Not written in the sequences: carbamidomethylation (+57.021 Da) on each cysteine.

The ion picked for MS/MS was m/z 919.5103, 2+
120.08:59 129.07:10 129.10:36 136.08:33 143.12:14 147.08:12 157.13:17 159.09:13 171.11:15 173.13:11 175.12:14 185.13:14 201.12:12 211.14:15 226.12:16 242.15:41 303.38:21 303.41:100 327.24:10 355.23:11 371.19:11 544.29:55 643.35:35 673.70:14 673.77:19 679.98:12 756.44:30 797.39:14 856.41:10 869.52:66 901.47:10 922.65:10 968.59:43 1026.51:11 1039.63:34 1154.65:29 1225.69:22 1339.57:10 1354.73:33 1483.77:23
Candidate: IAGLEEADAVLLVGTNPR (prob. 99%)
PTMs: none; Formula: C80H136N22O27; Error: +6.3 ppm; Backbone bonds with an ion: 13 of 17; Observed mass: 1837.006 Da; Peptide ends: one end was not made by the enzyme; Order not fixed by the main ion series: I1-A2, G14-P17
Peak assignments: int AG at 129.07 | int GL-28 at 143.12 | a2 at 157.13 | int GL at 171.11 | y1 at 175.12 | b2 at 185.13 | b3 at 242.15 | a4 at 327.24 | b4 at 355.23 | int AGLE at 371.19 | y5 at 544.29 | y6 at 643.35 | y7 at 756.44 | y8 at 869.52 | y9 at 968.59 | y10 at 1039.63 | y11 at 1154.65 | y12 at 1225.69 | y13 at 1354.73 | y14 at 1483.77

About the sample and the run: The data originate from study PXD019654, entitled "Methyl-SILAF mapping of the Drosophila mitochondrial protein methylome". Sampled organism(s): Drosophila melanogaster. Cleavage enzyme: trypsin. Acquired with HCD fragmentation.